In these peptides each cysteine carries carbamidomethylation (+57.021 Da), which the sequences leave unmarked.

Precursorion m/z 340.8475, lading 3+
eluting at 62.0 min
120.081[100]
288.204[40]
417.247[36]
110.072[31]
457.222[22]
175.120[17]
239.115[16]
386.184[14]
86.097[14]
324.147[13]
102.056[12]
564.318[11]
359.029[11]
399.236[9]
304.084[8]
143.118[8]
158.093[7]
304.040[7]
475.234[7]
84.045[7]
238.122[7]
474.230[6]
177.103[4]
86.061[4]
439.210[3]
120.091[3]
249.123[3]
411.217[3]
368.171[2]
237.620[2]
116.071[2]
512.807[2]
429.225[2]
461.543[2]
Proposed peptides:
- HTFAFELR	confident, 99%
Molecular formula: C48H69N13O12
Error: +1.8 ppm
Intensity explained: 80%
Bonds covered: 6 of 7
Organism: Mus musculus
Residues the ladder does not order: H1-T2
Assignments: 120.081 -> imm. F | 288.204 -> y2 | 417.247 -> y3 | 110.072 -> imm. H | 457.222 -> b4 | 175.120 -> y1 | 239.115 -> b2 | 386.184 -> b3 | 86.097 -> imm. L/I | 102.056 -> imm. E | 564.318 -> y4 | 399.236 -> y3-H2O | 158.093 -> y1-NH3 | 84.045 -> imm. E-H2O | 439.210 -> b4-H2O | 249.123 -> internal-TF | 368.171 -> b3-H2O | 429.225 -> a4

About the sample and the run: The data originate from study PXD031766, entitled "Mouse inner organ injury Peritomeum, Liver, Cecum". Sample species: Mus musculus. NHS-EZ-LINK biotin-labeled matrix pulled down with streptavidin; FASP digestion with Lys-C and trypsin; nano-LC C18 (HSS T3, 105 min gradient) on Q Exactive HF, data-dependent top 10, label-free quantification. Conditions of this sample: strain: C57BL/6J; genotype: wild type; material: peritoneum; site: original labeled patch; treatment: surface matrix labeling with NHS-biotin and distant injury; time: 24 hours post injury; extract: streptavidin pulldown of biotin-labeled matrix. The sample was digested using trypsin. Instrument: Q Exactive HF; fragmentation: HCD.